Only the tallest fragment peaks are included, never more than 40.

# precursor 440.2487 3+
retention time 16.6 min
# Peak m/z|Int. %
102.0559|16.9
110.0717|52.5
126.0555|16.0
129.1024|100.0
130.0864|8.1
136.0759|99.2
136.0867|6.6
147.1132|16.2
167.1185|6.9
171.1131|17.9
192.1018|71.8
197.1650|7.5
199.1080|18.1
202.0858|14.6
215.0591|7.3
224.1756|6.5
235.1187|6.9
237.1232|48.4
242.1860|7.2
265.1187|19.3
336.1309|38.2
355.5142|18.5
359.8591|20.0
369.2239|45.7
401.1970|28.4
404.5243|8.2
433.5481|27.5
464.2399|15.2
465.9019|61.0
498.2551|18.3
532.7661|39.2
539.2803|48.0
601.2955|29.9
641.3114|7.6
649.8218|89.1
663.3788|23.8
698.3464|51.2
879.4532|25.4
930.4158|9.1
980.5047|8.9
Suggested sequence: KLPTSESSVRSK
Probability correct: 0.90
Molecular formula: C55H99N17O20 | Mass error: -0.7 ppm | Bonds covered: 5 of 11 | Neutral mass: 1317.724 Da | Stretches of unproven order: K1-L2, S5-E6, S7-S11
Fragment annotation: 102.0559 imm(E) | 129.1024 y1-H2O+ | 130.0864 y1-NH3+ | 147.1132 y1+ | 224.1756 b2-H2O+ | 242.1860 b2+ | 359.8591 y10+++ | 539.2803 y10++ | 663.3788 y6+ | 879.4532 y8+ | 980.5047 y9+

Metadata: Sample origin: Mus musculus. Sample details: strain: C57BL/10J; extract: SDS lysate, MED FASP LysC and trypsin digest. Enzymatic digestion was performed using trypsin. Fragmentation: HCD; instrument: Q Exactive HF.